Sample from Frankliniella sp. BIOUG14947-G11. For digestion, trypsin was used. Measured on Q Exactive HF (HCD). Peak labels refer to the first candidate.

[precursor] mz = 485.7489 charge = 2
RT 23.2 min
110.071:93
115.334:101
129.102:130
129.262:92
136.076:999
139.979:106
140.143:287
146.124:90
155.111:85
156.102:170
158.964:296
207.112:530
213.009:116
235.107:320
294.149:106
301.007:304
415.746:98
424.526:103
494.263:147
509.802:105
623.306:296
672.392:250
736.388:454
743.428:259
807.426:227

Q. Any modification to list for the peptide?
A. Yes, namely lactylation on K5 and oxidation on M6.

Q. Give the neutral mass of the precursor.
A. The value is 969.483 Da, the product of (m/z − 1.00728) and 2.

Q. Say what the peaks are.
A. 129.102 [y1-H2O] | 136.076 [Imm-Y] | 207.112 [a2] | 235.107 [b2] | 294.149 [y2] | 494.263 [y3] | 623.306 [y4] | 672.392 [y5-CH4SO] | 736.388 [y5] | 743.428 [y6-CH4SO] | 807.426 [y6]

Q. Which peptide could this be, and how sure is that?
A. YAIEK[Lactyl]M[Oxidation]K
Conf.: 90%

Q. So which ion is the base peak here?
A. m/z 136.076 is assigned as Imm-Y, that is, the immonium ion of tyrosine.